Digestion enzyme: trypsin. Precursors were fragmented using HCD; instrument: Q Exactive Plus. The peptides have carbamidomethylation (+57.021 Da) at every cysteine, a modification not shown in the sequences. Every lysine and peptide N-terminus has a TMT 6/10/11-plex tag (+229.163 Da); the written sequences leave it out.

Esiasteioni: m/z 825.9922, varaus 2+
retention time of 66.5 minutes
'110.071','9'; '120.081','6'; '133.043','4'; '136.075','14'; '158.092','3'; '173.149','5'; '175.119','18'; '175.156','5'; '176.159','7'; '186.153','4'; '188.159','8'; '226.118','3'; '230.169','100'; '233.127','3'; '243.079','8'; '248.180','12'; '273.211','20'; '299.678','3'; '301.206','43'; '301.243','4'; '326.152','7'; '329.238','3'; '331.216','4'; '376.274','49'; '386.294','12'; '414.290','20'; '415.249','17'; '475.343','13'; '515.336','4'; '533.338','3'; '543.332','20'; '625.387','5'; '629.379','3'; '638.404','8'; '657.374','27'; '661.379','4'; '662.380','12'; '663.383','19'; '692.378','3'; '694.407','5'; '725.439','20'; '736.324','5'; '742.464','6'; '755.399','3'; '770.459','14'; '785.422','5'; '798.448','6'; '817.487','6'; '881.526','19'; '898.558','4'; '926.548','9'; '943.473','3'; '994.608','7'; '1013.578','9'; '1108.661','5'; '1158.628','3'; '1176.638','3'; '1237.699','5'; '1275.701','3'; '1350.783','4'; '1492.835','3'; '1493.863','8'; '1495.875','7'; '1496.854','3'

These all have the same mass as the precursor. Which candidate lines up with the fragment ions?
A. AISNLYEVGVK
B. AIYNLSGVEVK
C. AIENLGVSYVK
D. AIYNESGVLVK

Answer: C
Ion matches (b and y): 8 for A, 8 for B, 18 for C and 8 for D.

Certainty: 0.99
Fragment annotation: 136.075: Imm-Y, 230.169: whole tag, 273.211: a1, 301.206: b1, 376.274: y1, 386.294: a2, 414.290: b2, 475.343: y2, 515.336: a3, 543.332: b3, 629.379: a4, 638.404: y3, 657.374: b4, 725.439: y4, 742.464: a5, 770.459: b5, 817.487: precursor-NH3++, 881.526: y6, 898.558: a7, 926.548: b7, 994.608: y7, 1013.578: b8, 1108.661: y8, 1158.628: b9-H2O, 1176.638: b9, 1237.699: y9, 1275.701: b10, 1350.783: y10